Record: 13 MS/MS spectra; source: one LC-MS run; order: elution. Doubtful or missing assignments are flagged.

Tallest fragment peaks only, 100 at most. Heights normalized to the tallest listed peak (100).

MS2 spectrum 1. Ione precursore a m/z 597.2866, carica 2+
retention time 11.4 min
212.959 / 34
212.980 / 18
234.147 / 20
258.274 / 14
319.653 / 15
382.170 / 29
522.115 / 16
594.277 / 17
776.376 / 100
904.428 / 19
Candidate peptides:
1. STTGAPSTAADSK [0.90]
Annotation:
| m/z | ion |
|---|---|
| 234.15 | y2 |
| 776.38 | y8 |
| 904.43 | y10 |

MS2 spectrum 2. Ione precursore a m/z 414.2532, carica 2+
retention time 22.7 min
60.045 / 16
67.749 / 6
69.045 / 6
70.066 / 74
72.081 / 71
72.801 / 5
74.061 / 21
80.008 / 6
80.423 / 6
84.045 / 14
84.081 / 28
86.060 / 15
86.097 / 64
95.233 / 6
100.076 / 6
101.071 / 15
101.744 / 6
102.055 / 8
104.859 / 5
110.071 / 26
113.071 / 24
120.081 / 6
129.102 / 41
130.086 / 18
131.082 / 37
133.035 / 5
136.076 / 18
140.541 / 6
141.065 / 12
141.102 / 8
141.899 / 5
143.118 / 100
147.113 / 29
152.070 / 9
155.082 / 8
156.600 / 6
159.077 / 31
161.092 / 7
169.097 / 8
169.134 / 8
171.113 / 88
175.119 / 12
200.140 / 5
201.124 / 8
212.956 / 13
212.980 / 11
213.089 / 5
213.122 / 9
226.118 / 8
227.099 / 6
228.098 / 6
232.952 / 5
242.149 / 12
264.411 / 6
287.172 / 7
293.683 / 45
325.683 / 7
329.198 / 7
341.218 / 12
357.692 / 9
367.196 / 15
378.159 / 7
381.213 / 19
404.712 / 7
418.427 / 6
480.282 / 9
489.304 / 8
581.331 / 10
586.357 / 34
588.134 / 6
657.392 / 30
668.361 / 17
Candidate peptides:
1. AVAPAGTLK [0.85]
Annotation:
| m/z | ion |
|---|---|
| 147.11 | y1 |
| 489.30 | y5 |
| 586.36 | y6 |
| 293.68 | y6^2 |
| 657.39 | y7 |
| 329.20 | y7^2 |
| 171.11 | b2 |
| 242.15 | b3 |
| 129.10 | y1-H2O |
| 130.09 | y1-NH3 |
| 201.12 | y4-NH3^2 |
| 143.12 | a2 |
| 141.10 | internal AP-CO |
| 169.10 | internal AP |
| 226.12 | internal PAG |
| 70.07 | imm(P) |
| 72.08 | imm(V) |
| 74.06 | imm(T) |
| 84.08 | imm(K-NH3) |
| 86.10 | imm(L/I) |
Further peaks fit a co-eluting peptide: GTSTVSFK (2+), giving b2 159.08, y3 381.21, y4 480.28, y5 581.33, y6 668.36

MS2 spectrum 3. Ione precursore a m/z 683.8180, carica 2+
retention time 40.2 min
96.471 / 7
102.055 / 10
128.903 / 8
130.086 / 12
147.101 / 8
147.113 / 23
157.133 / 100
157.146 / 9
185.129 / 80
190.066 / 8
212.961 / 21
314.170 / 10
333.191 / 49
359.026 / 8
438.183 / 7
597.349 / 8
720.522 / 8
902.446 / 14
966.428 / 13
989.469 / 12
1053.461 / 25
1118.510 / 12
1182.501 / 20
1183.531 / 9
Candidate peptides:
1. ALESGDM[+15.9949]NTVWK [0.90]
Annotation:
| m/z | ion |
|---|---|
| 147.11 | y1 |
| 333.19 | y2 |
| 966.43 | y8 |
| 1053.46 | y9 |
| 1182.50 | y10 |
| 185.13 | b2 |
| 314.17 | b3 |
| 130.09 | y1-NH3 |
| 989.47 | y9-CH4SO |
| 1118.51 | y10-CH4SO |
| 157.13 | a2 |
| 102.06 | imm(E) |

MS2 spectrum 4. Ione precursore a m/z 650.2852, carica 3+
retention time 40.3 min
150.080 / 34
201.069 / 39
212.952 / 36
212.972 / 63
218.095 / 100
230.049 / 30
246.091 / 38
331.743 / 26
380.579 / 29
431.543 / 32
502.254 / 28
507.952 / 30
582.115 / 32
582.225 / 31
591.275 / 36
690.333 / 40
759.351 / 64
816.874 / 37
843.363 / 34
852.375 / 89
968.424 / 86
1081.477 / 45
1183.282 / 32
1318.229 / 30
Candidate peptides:
1. AC[+71.0371]ADGGANHLYDVTEGER [0.90]
Annotation:
| m/z | ion |
|---|---|
| 591.28 | y5 |
| 690.33 | y6 |
| 968.42 | y8 |
| 759.35 | y14^2 |
| 816.87 | y15^2 |
| 852.38 | y16^2 |
| 246.09 | b2 |
| 843.36 | y16-H2O^2 |
| 218.10 | a2 |

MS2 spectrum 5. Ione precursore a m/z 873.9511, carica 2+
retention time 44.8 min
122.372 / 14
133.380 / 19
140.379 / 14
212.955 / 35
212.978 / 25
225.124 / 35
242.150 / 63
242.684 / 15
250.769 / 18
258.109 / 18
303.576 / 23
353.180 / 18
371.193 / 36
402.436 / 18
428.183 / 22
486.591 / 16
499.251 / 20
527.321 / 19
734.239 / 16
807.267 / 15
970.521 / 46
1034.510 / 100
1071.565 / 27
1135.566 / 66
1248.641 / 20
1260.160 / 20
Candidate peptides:
1. IQEQLTPSQM[+15.9949]VSLEK [0.90]
Annotation:
| m/z | ion |
|---|---|
| 1034.51 | y9 |
| 1135.57 | y10 |
| 1248.64 | y11 |
| 242.15 | b2 |
| 371.19 | b3 |
| 499.25 | b4 |
| 970.52 | y9-CH4SO |
| 1071.57 | y10-CH4SO |
| 225.12 | b2-NH3 |
| 353.18 | b3-H2O |
| 258.11 | internal QE |

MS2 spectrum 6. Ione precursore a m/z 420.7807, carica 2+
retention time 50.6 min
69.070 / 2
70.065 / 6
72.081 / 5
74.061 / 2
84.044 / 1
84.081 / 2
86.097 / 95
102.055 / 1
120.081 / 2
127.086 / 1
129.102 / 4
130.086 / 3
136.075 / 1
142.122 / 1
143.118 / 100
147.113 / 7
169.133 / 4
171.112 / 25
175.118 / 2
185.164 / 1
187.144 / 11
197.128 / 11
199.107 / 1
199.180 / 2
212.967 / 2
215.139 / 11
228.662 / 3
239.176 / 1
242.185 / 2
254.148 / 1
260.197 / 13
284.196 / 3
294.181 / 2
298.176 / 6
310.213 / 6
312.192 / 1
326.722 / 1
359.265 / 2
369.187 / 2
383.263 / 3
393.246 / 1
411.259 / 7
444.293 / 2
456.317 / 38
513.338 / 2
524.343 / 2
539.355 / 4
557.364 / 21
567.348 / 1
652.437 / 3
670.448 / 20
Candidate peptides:
1. GLITPVIK [0.99]
Annotation:
| m/z | ion |
|---|---|
| 147.11 | y1 |
| 260.20 | y2 |
| 359.27 | y3 |
| 456.32 | y4 |
| 228.66 | y4^2 |
| 557.36 | y5 |
| 670.45 | y6 |
| 171.11 | b2 |
| 284.20 | b3 |
| 129.10 | y1-H2O |
| 130.09 | y1-NH3 |
| 242.19 | y2-H2O |
| 539.36 | y5-H2O |
| 652.44 | y6-H2O |
| 326.72 | y6-H2O^2 |
| 383.26 | y7-H2O^2 |
| 143.12 | a2 |
| 169.13 | internal PV-CO |
| 187.14 | internal IT-CO |
| 197.13 | internal PV |
| 199.11 | internal TP |
| 215.14 | internal IT |
| 294.18 | internal ITP-H2O |
| 298.18 | internal TPV |
| 310.21 | internal PVI |
| 312.19 | internal ITP |
| 411.26 | internal ITPV |
| 70.07 | imm(P) |
| 72.08 | imm(V) |
| 74.06 | imm(T) |
| 84.08 | imm(K-NH3) |
| 86.10 | imm(L/I) |

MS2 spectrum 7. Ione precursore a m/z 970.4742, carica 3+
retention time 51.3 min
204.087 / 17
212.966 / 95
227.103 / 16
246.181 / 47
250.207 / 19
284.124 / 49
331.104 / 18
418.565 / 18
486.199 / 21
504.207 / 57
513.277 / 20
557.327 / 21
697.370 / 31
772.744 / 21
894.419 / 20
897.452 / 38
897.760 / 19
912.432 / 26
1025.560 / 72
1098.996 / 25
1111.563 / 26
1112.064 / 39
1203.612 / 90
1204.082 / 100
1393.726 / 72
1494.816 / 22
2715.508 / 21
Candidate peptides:
1. YGPGEPSPDSETVVTPEAAPEKNPVDVK [0.60]
Annotation:
| m/z | ion |
|---|---|
| 246.18 | y2 |
| 557.33 | y5 |
| 1025.56 | y9 |
| 513.28 | y9^2 |
| 1393.73 | y13 |
| 697.37 | y13^2 |
| 1111.56 | y21^2 |
| 1203.61 | y23^2 |
| 504.21 | b5 |
| 486.20 | b5-H2O |
| 227.10 | internal EP |
| 284.12 | internal PGE |
| 1112.06 | y21^2 iso1 |

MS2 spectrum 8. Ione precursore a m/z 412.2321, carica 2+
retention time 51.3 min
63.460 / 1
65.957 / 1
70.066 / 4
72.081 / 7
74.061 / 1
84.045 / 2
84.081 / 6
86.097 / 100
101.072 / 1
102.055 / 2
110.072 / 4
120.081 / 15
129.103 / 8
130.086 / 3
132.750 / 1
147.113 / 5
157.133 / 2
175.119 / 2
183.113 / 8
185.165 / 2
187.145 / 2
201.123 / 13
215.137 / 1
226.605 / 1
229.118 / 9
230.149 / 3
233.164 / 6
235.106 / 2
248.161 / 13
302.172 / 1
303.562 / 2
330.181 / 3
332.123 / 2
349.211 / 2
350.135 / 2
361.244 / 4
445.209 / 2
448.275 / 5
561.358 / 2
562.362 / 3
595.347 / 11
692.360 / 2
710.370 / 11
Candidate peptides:
1. LDFSITK [0.99]
Annotation:
| m/z | ion |
|---|---|
| 147.11 | y1 |
| 248.16 | y2 |
| 361.24 | y3 |
| 448.28 | y4 |
| 595.35 | y5 |
| 710.37 | y6 |
| 229.12 | b2 |
| 129.10 | y1-H2O |
| 130.09 | y1-NH3 |
| 230.15 | y2-H2O |
| 692.36 | y6-H2O |
| 445.21 | b4-H2O |
| 201.12 | a2 |
| 187.15 | internal IT-CO |
| 215.14 | internal IT |
| 235.11 | internal FS |
| 302.17 | internal SIT |
| 332.12 | internal DFS-H2O |
| 350.14 | internal DFS |
| 74.06 | imm(T) |
| 84.08 | imm(K-NH3) |
| 86.10 | imm(L/I) |
| 120.08 | imm(F) |

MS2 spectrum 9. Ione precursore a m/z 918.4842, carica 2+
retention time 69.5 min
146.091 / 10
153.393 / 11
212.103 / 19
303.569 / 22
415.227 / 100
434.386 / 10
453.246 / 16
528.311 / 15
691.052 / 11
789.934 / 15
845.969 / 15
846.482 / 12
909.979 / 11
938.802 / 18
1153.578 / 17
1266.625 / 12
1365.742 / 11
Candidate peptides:
1. GLQTAVLSNNFYLPNGK [0.90]
Annotation:
| m/z | ion |
|---|---|
| 415.23 | y4 |
| 528.31 | y5 |
| 1153.58 | y10 |
| 1266.63 | y11 |
| 1365.74 | y12 |
| 453.25 | b5-H2O |
| 909.98 | precursor-NH3^2 |
| 212.10 | internal PN |

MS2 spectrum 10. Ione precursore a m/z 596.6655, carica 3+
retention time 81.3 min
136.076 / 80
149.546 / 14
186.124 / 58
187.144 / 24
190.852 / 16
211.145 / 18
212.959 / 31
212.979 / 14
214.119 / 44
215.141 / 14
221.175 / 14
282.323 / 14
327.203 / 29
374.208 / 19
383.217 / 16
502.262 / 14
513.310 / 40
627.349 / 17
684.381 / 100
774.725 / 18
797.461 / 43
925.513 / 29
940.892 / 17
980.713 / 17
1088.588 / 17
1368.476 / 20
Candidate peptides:
1. NVLYPLYQLGNPQLR [0.99]
Annotation:
| m/z | ion |
|---|---|
| 513.31 | y4 |
| 627.35 | y5 |
| 684.38 | y6 |
| 797.46 | y7 |
| 925.51 | y8 |
| 1088.59 | y9 |
| 214.12 | b2 |
| 327.20 | b3 |
| 186.12 | a2 |
| 211.15 | internal PL |
| 374.21 | internal LYP |
| 502.26 | internal PLYQ |
| 136.08 | imm(Y) |

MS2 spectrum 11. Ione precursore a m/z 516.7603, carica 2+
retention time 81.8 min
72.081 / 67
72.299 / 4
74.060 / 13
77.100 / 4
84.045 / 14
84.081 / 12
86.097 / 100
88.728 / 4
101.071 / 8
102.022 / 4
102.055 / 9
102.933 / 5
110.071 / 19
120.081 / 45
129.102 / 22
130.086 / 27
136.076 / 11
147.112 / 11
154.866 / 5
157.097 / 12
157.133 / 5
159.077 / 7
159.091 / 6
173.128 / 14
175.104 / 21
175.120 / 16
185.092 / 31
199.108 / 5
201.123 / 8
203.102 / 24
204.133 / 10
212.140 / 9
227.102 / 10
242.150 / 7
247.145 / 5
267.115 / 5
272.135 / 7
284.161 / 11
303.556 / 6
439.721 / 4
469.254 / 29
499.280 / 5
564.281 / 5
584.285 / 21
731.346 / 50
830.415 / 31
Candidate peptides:
1. TTVFDFFR [0.99]
Annotation:
| m/z | ion |
|---|---|
| 175.12 | y1 |
| 469.25 | y3 |
| 584.29 | y4 |
| 731.35 | y5 |
| 830.42 | y6 |
| 203.10 | b2 |
| 185.09 | b2-H2O |
| 284.16 | b3-H2O |
| 74.06 | a1 |
| 175.10 | a2 |
| 173.13 | internal TV-CO |
| 201.12 | internal TV |
| 247.15 | internal VF |
| 72.08 | imm(V) |
| 120.08 | imm(F) |

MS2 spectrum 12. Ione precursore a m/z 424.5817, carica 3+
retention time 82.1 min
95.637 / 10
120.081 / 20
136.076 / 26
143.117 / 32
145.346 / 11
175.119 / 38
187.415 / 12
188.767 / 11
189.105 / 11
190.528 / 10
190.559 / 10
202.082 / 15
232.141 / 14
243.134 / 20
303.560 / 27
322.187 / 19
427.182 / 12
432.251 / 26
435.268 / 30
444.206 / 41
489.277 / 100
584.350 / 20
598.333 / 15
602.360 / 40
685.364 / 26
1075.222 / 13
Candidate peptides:
1. NSLEILLGSIGR [0.99]
Annotation:
| m/z | ion |
|---|---|
| 175.12 | y1 |
| 232.14 | y2 |
| 432.25 | y4 |
| 489.28 | y5 |
| 602.36 | y6 |
| 202.08 | b2 |
| 444.21 | b4 |
| 584.35 | y6-H2O |
| 427.18 | b4-NH3 |
| 243.13 | internal LE |

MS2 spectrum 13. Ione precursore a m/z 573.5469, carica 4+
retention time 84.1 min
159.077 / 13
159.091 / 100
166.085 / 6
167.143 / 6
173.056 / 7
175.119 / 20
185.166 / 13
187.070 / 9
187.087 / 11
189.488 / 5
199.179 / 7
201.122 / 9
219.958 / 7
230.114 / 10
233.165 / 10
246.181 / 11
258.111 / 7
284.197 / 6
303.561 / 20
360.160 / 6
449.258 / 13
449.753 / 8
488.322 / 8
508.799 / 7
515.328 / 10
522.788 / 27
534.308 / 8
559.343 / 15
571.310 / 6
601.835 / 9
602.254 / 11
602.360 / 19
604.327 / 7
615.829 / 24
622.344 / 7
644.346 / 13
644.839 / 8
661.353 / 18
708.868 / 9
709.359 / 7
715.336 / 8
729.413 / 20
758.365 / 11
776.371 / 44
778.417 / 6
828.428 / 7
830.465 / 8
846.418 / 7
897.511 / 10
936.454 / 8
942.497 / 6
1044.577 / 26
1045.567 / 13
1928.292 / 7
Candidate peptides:
1. AGHRPPIPAFWWVDGTGAEVK [0.90]
Annotation:
| m/z | ion |
|---|---|
| 246.18 | y2 |
| 604.33 | y6 |
| 661.35 | y7 |
| 776.37 | y8 |
| 729.41 | b7 |
| 897.51 | b9 |
| 449.26 | b9^2 |
| 1044.58 | b10 |
| 522.79 | b10^2 |
| 615.83 | b11^2 |
| 708.87 | b12^2 |
| 758.37 | y8-H2O |
| 159.08 | internal GT |
| 173.06 | internal DG |
| 230.11 | internal TGA |
| 159.09 | imm(W) |

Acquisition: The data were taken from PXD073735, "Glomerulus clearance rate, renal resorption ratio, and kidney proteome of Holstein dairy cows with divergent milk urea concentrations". Material from Bos taurus was analysed. Conditions of this sample: strain: German Holstein; material: kidney cortex and medulla; medium: total mixed ration, 15% crude protein. Digestion of the proteins employed trypsin. Mass spectrometer: Q Exactive HF.